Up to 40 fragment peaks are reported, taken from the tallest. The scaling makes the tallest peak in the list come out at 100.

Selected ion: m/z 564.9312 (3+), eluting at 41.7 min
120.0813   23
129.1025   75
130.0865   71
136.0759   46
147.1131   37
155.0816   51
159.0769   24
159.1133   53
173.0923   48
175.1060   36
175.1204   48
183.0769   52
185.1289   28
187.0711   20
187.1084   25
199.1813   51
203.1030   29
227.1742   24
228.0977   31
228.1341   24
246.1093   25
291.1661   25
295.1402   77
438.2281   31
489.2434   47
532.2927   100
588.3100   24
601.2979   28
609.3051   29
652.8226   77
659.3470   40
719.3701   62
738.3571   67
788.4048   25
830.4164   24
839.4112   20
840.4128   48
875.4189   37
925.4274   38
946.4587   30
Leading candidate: EAGMSSALAHHYFGSK (99%)
Mass error: -0.5 ppm
Bonds covered: 9 of 15
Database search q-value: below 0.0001
Precursor neutral mass: 1691.772 Da
Stretches of unproven order: E1-M4, S6-L8, G14-S15
Peak assignments: 652.8226 [y12(2+)] | 129.1025 [y1-18] | 130.0865 [y1-17] | 738.3571 [y6] | 183.0769 [b2-18] | 173.0923 [a2] | 136.0759 [immonium Y] | 875.4189 [y7] | 147.1131 [y1] | 438.2281 [y4] | 228.0977 [SSA-18 internal] | 946.4587 [y8] | 609.3051 [y11(2+)] | 601.2979 [y5] | 291.1661 [y3] | 246.1093 [SSA internal] | 120.0813 [immonium F]

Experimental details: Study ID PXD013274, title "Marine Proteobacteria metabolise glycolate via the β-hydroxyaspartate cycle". Species: Paracoccus denitrificans PD1222. Experimental condition: strain: PD1222; material: cells; time: mid-exponential phase; extract: SDS lysate, tryptic peptides (SP3). Enzyme used for proteolysis: trypsin. Data acquired on Q Exactive.